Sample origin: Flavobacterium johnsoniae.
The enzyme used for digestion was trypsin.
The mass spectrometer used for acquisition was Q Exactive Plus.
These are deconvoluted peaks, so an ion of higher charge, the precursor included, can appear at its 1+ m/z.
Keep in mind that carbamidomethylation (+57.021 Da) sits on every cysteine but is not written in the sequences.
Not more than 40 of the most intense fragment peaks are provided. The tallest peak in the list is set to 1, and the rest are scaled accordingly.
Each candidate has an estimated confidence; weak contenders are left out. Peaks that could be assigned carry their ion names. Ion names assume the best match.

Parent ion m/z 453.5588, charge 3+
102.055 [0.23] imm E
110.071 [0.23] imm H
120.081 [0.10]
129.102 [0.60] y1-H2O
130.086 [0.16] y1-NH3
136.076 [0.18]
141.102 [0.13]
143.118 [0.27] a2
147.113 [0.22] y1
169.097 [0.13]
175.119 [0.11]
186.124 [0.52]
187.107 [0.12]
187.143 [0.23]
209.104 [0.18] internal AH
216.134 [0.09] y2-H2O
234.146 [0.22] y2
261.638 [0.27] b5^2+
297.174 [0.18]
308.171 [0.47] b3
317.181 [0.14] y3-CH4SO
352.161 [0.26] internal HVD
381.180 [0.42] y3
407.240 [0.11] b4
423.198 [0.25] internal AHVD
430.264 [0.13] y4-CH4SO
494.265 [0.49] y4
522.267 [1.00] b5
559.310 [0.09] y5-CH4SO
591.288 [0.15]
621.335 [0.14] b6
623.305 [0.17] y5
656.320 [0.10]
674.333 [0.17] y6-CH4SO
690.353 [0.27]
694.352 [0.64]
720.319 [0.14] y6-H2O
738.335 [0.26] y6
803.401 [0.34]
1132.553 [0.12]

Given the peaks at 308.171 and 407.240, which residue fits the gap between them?
They sit 99.069 apart, and that matches valine (V) (residue mass 99.068).

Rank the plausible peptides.
1. VAHVDVS[Formyl]EIM[Oxidation]SK (probable, 90%)